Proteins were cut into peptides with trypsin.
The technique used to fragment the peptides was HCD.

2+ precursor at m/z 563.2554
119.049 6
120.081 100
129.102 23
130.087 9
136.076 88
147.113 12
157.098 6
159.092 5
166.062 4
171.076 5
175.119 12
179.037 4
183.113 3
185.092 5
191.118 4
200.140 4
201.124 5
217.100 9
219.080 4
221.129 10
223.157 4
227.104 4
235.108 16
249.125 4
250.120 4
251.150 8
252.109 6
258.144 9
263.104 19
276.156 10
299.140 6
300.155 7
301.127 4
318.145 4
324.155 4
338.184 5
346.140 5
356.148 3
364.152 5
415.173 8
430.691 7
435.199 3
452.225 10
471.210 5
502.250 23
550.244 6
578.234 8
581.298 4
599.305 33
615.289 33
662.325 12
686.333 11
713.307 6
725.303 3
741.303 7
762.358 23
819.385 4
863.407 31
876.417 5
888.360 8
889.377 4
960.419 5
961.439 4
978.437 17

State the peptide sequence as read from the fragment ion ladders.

At charge 2+, a precursor m/z of 563.2554 gives a neutral mass of 1124.496 Da.

y ladder (C-terminus first), start = water + proton (19.018):
y1 175.119: +156.101 = R
y2 338.184: +163.065 = Y
y3 452.225: +114.041 = N
y4 615.289: +163.064 = Y
y5 762.358: +147.069 = F
y6 863.407: +101.049 = T
y7 978.437: +115.030 = D
Subtracting the last y ion from MH+: 147.07 = F

b series, reading in from the N-terminus, initial value a proton (1.007):
b2 263.104: +262.097 = a mass that would fit D + F, or M + M
b3 364.152: +101.048 = T

The peptide FDTFYNYR is the match, with a theoretical mass of 1124.493 Da.

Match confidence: firm
Explained peaks: 175.119 [y(1)] | 338.184 [y(2)] | 452.225 [y(3)] | 615.289 [y(4)] | 762.358 [y(5)] | 863.407 [y(6)] | 978.437 [y(7)] | 263.104 [b(2)] | 364.152 [b(3)] | 435.199 [y(3)-NH3] | 960.419 [y(7)-H2O] | 346.140 [b(3)-H2O] | 235.108 [a(2)] | 221.129 [int TF-CO] | 249.125 [int TF] | 120.081 [immonium F] | 136.076 [immonium Y]
Probably co-isolated: YYNHYFLSPPEEK (3+, m/z 562.93): 147.113 [y(1)] | 276.156 [y(2)] | 502.250 [y(4)] | 578.234 [b(4)] | 599.305 [y(5)] | 686.333 [y(6)] | 741.303 [b(5)]